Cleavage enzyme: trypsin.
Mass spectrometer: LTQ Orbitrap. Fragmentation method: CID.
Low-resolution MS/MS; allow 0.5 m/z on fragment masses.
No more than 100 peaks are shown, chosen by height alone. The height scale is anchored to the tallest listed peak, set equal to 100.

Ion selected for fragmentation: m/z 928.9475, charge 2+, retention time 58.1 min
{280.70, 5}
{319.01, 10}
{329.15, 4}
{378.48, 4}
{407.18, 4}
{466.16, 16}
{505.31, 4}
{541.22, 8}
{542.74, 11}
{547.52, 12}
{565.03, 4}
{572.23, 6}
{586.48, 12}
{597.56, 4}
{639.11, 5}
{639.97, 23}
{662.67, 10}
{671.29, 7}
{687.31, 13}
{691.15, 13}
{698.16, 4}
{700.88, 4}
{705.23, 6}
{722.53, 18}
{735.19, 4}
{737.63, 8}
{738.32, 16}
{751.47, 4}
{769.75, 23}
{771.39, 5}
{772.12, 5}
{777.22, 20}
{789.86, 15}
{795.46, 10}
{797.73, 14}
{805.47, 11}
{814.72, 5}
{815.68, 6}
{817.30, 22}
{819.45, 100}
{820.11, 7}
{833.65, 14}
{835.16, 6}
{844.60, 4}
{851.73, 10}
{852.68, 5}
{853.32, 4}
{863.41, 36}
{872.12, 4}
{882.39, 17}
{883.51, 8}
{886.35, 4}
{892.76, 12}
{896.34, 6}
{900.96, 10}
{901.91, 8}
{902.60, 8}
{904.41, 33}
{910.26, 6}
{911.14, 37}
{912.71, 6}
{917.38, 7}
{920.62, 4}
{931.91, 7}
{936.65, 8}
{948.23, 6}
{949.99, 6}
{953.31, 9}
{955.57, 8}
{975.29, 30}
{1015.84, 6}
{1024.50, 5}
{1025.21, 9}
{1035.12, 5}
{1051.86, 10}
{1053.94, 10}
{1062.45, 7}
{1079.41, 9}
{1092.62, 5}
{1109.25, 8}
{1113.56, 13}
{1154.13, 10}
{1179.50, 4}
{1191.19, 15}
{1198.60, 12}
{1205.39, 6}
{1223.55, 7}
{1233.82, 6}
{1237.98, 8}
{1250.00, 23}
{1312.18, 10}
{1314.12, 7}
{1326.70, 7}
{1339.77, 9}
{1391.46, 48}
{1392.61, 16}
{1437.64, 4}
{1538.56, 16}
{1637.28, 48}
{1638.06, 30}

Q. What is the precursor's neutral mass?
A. The calculation (m/z − 1.00728) × 2 returns 1855.880 Da.

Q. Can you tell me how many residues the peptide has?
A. It contains 19 residues.

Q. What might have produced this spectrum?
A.
1. YTPSGQAGAAASESLFVSN | confident, 99%

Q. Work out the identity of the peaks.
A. 319.01 [y3]; 466.16 [y4]; 687.31 [b7-H2O]; 705.23 [b7]; 777.22 [y7-H2O]; 795.46 [y7]; 882.39 [y8]; 883.51 [y8 isotope]; 886.35 [b10-H2O]; 904.41 [b10]; 953.31 [y9]; 975.29 [b11]; 1024.50 [y10]; 1062.45 [b12]; 1205.39 [y13-H2O]; 1223.55 [y13]; 1391.46 [b15]; 1392.61 [b15 isotope]; 1538.56 [b16]

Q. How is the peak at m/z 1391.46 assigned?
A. It is b15 at m/z 1391.46: the first 15 residues (YTPSGQAGAAASESL), charge 1+.

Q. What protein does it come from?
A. Fructose-bisphosphate aldolase A (ALDOA, P04075), residues 343 to 361.